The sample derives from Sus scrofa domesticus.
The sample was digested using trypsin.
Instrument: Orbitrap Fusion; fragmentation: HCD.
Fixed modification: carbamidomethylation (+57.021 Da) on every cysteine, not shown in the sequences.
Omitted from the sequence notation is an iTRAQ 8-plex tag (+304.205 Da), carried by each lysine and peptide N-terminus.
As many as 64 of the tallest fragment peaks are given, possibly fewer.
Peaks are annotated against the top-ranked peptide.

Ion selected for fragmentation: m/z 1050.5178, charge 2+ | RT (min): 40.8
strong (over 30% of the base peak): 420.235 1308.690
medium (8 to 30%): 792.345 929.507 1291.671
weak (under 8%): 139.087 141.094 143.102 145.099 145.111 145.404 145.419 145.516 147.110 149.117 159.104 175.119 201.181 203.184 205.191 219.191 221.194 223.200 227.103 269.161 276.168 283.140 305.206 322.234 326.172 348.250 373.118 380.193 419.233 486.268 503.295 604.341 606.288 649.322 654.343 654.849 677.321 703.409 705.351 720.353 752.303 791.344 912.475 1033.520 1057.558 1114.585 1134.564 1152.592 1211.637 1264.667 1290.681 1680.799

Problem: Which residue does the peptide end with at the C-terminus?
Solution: Arginine, R.

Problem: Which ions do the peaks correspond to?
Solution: {"y1": 175.12, "y2": 276.17, "y4": 503.30, "y5": 604.34, "y6": 703.41, "y8": 929.51, "y9": 1057.56, "y10": 1114.59, "y11": 1211.64, "y12": 1308.69, "y12²⁺": 654.85, "y15": 1680.80, "b1": 420.24, "b3": 677.32, "b4": 792.35, "y4-NH3": 486.27, "y8-NH3": 912.48, "y12-H2O": 1290.68, "y12-NH3": 1291.67, "a3": 649.32, "internal-PE": 227.10, "internal-PGQ": 283.14, "internal-PEV": 326.17, "internal-PCD": 373.12, "internal-PPGQ": 380.19, "internal-PPGQPE": 606.29, "internal-PEVTNI": 654.34}

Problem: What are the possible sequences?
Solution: DPCDPPGQPEVTNITR
Match confidence: very high

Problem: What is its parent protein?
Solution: Titin (A0A480SN35), residues 20458 to 20473 (not unique: other genes encoding it, 18).

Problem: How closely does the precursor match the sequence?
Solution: Against the calculated m/z of 1050.5203, the error is -2.4 ppm.

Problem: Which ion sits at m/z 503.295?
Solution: What appears at m/z 503.295 is y4, namely the last 4 residues (NITR), charge 1+.

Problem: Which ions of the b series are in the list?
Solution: b1, b3 and b4.